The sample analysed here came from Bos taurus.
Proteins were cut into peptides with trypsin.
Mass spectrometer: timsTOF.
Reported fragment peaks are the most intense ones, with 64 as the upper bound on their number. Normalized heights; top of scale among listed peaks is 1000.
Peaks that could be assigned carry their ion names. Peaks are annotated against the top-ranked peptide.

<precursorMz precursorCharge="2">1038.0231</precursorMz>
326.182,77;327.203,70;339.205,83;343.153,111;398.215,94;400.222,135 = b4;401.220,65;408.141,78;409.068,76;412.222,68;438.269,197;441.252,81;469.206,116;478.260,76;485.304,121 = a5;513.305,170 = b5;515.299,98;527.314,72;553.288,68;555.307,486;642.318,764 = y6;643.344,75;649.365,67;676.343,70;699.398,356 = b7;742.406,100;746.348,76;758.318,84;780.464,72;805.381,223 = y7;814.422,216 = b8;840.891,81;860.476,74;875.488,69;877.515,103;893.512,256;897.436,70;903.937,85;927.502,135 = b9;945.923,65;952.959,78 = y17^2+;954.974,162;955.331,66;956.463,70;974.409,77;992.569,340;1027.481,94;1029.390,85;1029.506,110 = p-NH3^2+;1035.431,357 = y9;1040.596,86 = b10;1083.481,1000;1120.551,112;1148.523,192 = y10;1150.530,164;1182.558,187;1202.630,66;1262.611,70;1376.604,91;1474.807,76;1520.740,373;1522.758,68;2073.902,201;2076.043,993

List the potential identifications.
AVTQISVDLLDDYPASDPR
P(correct): 0.99

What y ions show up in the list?
y6, y7, y9, y10 and y17.

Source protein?
Nuclear pore complex protein Nup133 (NUP133, F1MM55), residues 560 to 578.

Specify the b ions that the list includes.
b4, b5, b7, b8, b9 and b10.